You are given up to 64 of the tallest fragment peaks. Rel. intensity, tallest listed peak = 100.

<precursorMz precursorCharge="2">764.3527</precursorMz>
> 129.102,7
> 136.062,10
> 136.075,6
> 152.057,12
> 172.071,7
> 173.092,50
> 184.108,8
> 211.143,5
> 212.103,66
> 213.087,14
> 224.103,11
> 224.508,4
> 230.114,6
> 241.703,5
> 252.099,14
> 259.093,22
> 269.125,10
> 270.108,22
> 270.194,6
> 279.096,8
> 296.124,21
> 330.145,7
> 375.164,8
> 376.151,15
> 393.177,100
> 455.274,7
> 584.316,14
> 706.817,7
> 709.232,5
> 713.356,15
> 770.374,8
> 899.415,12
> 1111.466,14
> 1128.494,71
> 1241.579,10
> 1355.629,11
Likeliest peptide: RLGQEEGENDLNGP
P(correct): 99%
Formula: C61H98N20O26; Precursor mass error: -3.4 ppm; Intensity explained: 41%; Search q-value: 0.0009; Protein match: MFS monosaccharide transporter, putative (AFUA_1G07700, Q4WJ04)
Peak identities: y2 = 173.09, y3-H2O = 269.13, y3-NH3 = 270.11, b2 = 270.19, b4 = 455.27, b5 = 584.32, b13^2 = 706.82, b6 = 713.36, b7 = 770.37, b8 = 899.42, b10-NH3 = 1111.47, b10 = 1128.49, b11 = 1241.58, b12 = 1355.63

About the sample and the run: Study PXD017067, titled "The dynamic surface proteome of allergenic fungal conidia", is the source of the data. Sample conditions: strain: CEA10; material: resting conidia. Enzymatic digestion was performed using trypsin. Spectra from Q Exactive.